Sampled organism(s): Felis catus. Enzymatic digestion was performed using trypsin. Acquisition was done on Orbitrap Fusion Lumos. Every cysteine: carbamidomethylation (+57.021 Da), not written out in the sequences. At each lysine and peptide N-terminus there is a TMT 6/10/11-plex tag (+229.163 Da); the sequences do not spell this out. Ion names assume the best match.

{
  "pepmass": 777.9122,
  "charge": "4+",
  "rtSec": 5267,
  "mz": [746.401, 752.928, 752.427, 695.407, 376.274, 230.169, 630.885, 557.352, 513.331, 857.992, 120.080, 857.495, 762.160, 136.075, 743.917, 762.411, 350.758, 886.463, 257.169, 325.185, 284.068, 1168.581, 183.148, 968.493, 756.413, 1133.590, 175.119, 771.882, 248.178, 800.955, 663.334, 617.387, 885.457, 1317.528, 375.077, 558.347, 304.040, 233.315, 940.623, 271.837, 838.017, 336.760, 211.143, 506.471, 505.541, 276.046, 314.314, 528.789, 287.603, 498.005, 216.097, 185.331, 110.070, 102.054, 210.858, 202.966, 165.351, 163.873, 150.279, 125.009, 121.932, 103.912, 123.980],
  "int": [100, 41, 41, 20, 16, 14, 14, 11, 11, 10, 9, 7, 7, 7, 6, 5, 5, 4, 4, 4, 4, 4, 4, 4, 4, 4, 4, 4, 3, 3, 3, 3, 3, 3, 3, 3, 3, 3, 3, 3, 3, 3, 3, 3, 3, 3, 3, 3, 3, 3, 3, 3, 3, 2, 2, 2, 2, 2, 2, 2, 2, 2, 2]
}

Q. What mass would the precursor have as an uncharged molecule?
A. A neutral mass of 3107.620 Da follows from (m/z − 1.00728) × 4.

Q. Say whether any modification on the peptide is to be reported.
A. Yes, it bears oxidation on M15.

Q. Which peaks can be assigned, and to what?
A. {"752.928": "b9++ isotope", "752.427": "b9++", "695.407": "b8++", "376.274": "y1+", "230.169": "intact tag", "630.885": "b7++", "557.352": "b6++", "513.331": "y2+", "857.992": "b11++ isotope", "120.080": "F immonium", "857.495": "b11++", "136.075": "Y immonium", "743.917": "b9-NH3++", "350.758": "b2++", "257.169": "y2++", "325.185": "internal-NPI", "1168.581": "b16-NH3++", "968.493": "y6-CH4SO+", "756.413": "y4+", "800.955": "b10++", "885.457": "y5+", "110.070": "H immonium", "102.054": "E immonium"}

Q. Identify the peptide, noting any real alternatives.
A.
#1 LKPTTNFENPIYAEM[+15.9949]ENEHK - very high

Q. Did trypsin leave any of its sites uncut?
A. Missed cleavages: none.

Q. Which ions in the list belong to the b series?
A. b2, b6, b7, b8, b9, b10 and b11.

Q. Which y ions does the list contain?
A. y1, y2, y4 and y5.